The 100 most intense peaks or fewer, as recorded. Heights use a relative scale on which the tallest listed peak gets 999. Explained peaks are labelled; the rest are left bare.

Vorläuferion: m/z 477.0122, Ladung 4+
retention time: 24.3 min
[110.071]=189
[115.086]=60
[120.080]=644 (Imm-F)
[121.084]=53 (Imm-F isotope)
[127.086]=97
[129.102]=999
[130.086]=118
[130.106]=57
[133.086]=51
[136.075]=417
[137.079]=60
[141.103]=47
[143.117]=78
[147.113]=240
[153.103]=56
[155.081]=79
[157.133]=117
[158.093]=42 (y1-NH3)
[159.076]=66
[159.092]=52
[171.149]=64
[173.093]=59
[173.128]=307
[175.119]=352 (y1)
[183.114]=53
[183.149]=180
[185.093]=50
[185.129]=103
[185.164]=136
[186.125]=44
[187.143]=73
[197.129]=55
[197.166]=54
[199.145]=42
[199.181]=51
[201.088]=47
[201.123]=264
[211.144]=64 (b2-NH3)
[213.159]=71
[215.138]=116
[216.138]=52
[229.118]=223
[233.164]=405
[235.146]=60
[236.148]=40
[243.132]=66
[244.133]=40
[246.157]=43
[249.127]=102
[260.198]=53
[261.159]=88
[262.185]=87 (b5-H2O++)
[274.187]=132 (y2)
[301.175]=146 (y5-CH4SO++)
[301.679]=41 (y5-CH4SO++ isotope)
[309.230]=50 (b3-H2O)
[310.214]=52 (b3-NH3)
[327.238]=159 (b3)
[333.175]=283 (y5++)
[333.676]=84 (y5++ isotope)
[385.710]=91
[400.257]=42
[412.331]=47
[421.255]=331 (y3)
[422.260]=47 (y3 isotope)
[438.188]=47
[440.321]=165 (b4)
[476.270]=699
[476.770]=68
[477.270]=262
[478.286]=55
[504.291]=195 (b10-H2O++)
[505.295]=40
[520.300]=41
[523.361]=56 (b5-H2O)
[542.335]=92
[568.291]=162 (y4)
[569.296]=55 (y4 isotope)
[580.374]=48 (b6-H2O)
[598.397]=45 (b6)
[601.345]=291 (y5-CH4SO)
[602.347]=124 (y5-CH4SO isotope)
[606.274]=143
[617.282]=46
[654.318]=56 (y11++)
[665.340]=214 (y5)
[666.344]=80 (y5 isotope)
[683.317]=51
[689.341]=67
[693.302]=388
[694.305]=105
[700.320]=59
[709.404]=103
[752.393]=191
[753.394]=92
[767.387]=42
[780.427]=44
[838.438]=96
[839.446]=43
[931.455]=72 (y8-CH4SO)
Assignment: KVVLTGPSKDNTPM[Oxidation]FVR, probability 99%
Modifications: oxidation on M14 | Bond coverage: 8 of 16 | Observed mass: 1904.020 Da

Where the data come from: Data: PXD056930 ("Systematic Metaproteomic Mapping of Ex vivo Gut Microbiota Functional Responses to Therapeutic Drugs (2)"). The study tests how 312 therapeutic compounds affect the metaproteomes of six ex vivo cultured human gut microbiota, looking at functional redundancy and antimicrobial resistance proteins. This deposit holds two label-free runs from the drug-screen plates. Recorded for this sample: organism: human gut metagenome; material: feces (ex vivo cultured gut microbiota). Digestion enzyme: trypsin. The mass spectrometer used was Orbitrap Exploris 480, with HCD as the fragmentation method.